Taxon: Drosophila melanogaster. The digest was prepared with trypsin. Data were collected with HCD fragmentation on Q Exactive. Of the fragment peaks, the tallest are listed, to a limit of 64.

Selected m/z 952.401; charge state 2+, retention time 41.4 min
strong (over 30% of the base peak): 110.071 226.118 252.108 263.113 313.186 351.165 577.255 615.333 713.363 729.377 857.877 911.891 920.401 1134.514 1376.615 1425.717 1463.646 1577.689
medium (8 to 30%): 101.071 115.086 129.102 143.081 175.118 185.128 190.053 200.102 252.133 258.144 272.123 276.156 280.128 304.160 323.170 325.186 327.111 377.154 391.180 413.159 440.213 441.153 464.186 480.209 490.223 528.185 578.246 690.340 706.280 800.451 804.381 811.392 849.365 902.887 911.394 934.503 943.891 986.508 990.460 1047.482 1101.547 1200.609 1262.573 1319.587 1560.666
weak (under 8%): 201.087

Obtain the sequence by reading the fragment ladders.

Given a precursor m/z of 952.401 and a charge of 2+, the neutral mass equals 1902.787 Da.

Reading from the C-terminal end, the y series starts at water plus a proton (19.018):
y1 175.118: +156.100 = R
y2 304.160: +129.042 = E
y? 490.223: +186.063 = a gap that fits W, or A + D, or E + G (order open)
y? 577.255: +87.032 = S
y? 690.340: +113.085 = L/I
y? 804.381: +114.041 = N
y? 990.460: +186.079 = W
y? 1047.482: +57.022 = G
y? 1134.514: +87.032 = S
y? 1262.573: +128.059 = Q
y? 1319.587: +57.014 = G
y? 1376.615: +57.028 = G
y? 1463.646: +87.031 = S
y? 1577.689: +114.043 = N
Delta (MH+ - last y): 326.11 = a stretch that the mass alone does not identify

Reading from the N-terminal end, the b series starts at a proton (1.007):
b1 190.053: +189.046 = M(+15.99) with the terminal +42.01
b2 327.111: +137.058 = H
b3 441.153: +114.042 = N
b4 528.185: +87.032 = S

That gives [Acetyl]-M[Oxidation]HNSGGQSGWNLS{186.063}ER; these steps do not settle the rest. L stands for leucine or isoleucine, which have the same mass.

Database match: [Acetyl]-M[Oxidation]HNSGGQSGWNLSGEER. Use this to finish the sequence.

186.063: GE, 186.064 by calculation
Whole peptide: calculated 1902.791 Da, measured 1902.787.

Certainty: 99%
Interpreted peaks:
* 175.118 = y_1
* 304.160 = y_2
* 490.223 = y_4
* 577.255 = y_5
* 690.340 = y_6
* 804.381 = y_7
* 990.460 = y_8
* 1047.482 = y_9
* 1134.514 = y_10
* 1262.573 = y_11
* 1319.587 = y_12
* 1376.615 = y_13
* 1463.646 = y_14
* 1577.689 = y_15
* 857.877 = y_16^2
* 190.053 = b_1
* 327.111 = b_2
* 441.153 = b_3
* 528.185 = b_4
* 1560.666 = y_15-NH3
* 849.365 = y_16-NH3^2
* 263.113 = b_2-CH4SO
* 377.154 = b_3-CH4SO
* 464.186 = b_4-CH4SO
* 413.159 = a_3
* 920.401 = prec-CH4SO^2
* 943.891 = prec-NH3^2
* 252.108 = int. HN
* 258.144 = int. LSG
* 101.071 = imm Q
* 110.071 = imm H